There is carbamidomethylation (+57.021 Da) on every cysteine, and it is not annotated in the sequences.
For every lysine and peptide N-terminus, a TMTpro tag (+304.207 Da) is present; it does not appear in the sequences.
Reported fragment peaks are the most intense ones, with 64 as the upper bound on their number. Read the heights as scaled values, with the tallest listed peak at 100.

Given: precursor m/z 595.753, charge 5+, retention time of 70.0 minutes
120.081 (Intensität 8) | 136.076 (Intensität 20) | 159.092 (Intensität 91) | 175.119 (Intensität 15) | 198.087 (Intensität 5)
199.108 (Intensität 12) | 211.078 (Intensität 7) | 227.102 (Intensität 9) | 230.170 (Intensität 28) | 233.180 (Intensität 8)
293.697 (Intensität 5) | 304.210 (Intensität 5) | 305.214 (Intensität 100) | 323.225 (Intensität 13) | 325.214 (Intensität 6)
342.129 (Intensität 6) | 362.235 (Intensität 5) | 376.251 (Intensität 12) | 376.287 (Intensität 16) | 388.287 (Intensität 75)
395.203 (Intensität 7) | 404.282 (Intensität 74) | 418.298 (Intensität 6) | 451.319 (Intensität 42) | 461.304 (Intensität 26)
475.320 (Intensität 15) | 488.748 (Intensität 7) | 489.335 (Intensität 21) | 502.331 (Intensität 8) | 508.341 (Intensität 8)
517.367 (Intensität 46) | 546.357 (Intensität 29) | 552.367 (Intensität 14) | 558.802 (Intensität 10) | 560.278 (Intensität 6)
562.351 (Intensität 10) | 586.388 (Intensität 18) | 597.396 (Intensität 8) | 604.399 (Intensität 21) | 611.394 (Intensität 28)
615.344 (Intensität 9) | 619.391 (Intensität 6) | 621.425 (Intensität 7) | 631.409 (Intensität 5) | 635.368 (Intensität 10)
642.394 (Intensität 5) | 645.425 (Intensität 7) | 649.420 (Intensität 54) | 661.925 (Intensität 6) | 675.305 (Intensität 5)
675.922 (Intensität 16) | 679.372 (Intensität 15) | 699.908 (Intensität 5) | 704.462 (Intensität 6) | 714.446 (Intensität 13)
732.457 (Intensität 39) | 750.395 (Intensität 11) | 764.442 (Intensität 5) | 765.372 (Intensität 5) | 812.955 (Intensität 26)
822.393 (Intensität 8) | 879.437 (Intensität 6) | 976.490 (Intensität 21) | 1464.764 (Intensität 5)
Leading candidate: VLSQWKPEDSKDPTK
Estimated confidence: 99%
Modified residues: only the fixed ones
Explained intensity: 59%
Backbone bonds with an ion: 11 of 14
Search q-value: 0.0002
Organism: Rattus norvegicus
Neutral mass: 2973.729 Da
Identified fragments: 451.319 [y1], 552.367 [y2], 649.420 [y3], 325.214 [y3(2+)], 764.442 [y4], 642.394 [y6(2+)], 699.908 [y7(2+)], 812.955 [y9(2+)], 404.282 [b1], 517.367 [b2], 604.399 [b3], 732.457 [b4], 675.922 [b6(2+)], 631.409 [y3-H2O], 586.388 [b3-H2O], 714.446 [b4-H2O], 376.287 [a1], 704.462 [a4], 199.108 [internal PT], 227.102 [internal PE], 342.129 [internal PED], 619.391 [internal WK], 635.368 [internal DSK], 750.395 [internal DSKD], 976.490 [internal PEDSKD], 159.092 [imm. W], 305.214 [tag ion]

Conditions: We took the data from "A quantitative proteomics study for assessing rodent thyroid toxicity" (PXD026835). Material from Rattus norvegicus was analysed. Recorded for this sample: strain: Wistar (RjHan:WI), male; material: liver; fraction: 2. The digesting enzyme was trypsin. Spectra were recorded on Q Exactive HF using HCD fragmentation.